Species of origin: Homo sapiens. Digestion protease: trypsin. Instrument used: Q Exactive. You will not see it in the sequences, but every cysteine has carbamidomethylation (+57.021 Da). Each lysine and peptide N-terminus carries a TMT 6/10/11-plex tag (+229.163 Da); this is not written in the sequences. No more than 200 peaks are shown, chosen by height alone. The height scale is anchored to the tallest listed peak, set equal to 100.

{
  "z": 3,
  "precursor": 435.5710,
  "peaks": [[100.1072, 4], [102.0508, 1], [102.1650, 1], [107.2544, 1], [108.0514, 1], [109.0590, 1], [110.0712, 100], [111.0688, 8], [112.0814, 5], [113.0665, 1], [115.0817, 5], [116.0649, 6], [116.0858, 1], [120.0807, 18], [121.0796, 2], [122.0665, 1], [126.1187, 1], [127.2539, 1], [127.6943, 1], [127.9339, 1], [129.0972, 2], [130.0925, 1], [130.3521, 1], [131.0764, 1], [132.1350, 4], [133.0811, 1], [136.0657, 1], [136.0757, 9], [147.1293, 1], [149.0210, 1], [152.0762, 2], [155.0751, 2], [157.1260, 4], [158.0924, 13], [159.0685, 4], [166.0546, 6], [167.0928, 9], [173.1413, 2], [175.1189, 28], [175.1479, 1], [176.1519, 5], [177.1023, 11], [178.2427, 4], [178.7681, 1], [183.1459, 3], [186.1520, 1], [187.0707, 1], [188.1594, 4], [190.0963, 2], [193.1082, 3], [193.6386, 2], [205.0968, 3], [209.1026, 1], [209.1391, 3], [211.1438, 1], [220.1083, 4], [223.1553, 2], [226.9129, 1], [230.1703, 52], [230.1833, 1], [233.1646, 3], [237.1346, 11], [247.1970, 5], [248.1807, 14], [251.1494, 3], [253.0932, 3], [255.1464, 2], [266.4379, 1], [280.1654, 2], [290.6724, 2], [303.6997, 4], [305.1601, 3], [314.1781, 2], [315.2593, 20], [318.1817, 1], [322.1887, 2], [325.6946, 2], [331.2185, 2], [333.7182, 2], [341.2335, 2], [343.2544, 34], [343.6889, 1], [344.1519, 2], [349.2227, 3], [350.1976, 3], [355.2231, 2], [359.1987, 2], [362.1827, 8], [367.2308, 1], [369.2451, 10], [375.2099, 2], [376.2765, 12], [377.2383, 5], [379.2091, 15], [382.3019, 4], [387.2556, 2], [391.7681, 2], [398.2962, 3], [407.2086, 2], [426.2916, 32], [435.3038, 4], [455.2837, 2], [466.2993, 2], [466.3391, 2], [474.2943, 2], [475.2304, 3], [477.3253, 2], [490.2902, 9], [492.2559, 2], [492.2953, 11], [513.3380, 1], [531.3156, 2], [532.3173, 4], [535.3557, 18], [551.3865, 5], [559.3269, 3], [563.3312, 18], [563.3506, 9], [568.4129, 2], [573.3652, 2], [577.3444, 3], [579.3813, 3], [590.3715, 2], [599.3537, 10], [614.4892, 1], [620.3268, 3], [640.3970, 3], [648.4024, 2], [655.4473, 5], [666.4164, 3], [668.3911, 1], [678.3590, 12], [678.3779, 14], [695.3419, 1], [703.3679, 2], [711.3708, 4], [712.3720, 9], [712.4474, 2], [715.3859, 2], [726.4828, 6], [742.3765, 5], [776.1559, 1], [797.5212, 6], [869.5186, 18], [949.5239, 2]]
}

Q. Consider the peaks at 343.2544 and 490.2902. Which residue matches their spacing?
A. It works out to 147.0358, which fits methionine (M) with oxidation (residue mass 147.0354).

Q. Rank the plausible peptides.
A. IM(+15.99)HDAIGFR (very strong)

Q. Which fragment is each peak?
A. immonium H 110.0712, immonium F 120.0807, tag reporter 126.1187, y1-NH3 158.0924, y1 175.1189, int(GF-CO) 177.1023, int(DA) 187.0707, int(GF) 205.0968, cleaved tag 230.1703, int(HD) 253.0932, y2-NH3 305.1601, b3²⁺ 314.1781, a1 315.2593, int(IGF) 318.1817, y2 322.1887, b1 343.2544, y3-NH3 362.1827, y3 379.2091, b5²⁺ 407.2086, b2-CH4SO 426.2916, b2 490.2902, y4 492.2953, y5 563.3312, b3-CH4SO 563.3506, a3 599.3537, y6 678.3590, b4-CH4SO 678.3779, b4 742.3765

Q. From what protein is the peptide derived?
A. Bis(monoacylglycero)phosphate synthase CLN5 (CLN5, O75503), residues 115 to 123.

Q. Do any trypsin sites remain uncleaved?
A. There are none.

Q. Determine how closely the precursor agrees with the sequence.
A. We calculate m/z 435.5709, so the error is +0.1 ppm.